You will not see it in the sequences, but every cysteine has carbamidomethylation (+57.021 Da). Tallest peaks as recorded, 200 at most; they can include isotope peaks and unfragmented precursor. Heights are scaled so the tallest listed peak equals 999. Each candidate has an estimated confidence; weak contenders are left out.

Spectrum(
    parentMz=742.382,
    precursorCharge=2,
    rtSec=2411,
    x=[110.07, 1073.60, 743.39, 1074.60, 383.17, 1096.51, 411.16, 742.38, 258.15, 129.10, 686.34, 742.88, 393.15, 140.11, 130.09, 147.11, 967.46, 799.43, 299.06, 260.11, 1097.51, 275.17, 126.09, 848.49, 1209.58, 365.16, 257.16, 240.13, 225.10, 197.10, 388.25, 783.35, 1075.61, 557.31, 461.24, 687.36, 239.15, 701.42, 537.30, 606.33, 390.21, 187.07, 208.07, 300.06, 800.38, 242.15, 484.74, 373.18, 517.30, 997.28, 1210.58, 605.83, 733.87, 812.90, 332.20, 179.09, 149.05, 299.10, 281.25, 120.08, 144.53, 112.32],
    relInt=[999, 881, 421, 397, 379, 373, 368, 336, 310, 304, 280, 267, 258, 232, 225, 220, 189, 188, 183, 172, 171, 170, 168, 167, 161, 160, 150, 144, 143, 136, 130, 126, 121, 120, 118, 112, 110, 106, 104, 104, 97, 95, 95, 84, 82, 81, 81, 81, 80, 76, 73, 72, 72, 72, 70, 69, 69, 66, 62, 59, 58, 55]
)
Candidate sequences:
- DASHPQFK(+56.03)EIQK	0.90
Chemical formula: C66H102N18O21; Calculated monoisotopic mass: 1482.7467 Da; Intensity explained: 76%; Cleavages seen: 9 of 11; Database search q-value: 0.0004; Organism: Mus musculus; Residues the ladder does not order: D1-A2, P5-Q6
Fragment ions: 110.07 imm(H), 120.08 imm(F), 129.10 y1-H2O, 130.09 y1-NH3, 147.11 y1, 187.07 b2, 197.10 internal-SH-CO, 225.10 internal-SH, 242.15 internal-IQ, 257.16 y2-H2O, 258.15 y2-NH3, 275.17 y2, 332.20 internal-FK(+56.03), 373.18 internal-PQF, 383.17 b7-H2O^2+, 388.25 y3, 393.15 b4-H2O, 411.16 b4, 461.24 internal-FK(+56.03)E, 517.30 y4, 537.30 y8^2+, 557.31 internal-PQFK(+56.03), 605.83 y9^2+, 606.33 y9^2+ M+1, 701.42 y5, 733.87 prec-NH3^2+, 742.38 prec^2+, 742.88 prec^2+ M+1, 743.39 prec^2+ M+2, 783.35 b7, 848.49 y6, 967.46 b8, 1073.60 y8, 1074.60 y8 M+1, 1075.61 y8 M+2, 1096.51 b9, 1097.51 b9 M+1, 1209.58 b10, 1210.58 b10 M+1

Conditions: The specimen is from Mus musculus. Sample conditions: strain: 3T3-L1; material: differentiating adipocyte cells; extract: acetyl-lysine peptide immunoaffinity enrichment. The proteins underwent trypsin digestion. The instrument used was Q Exactive HF.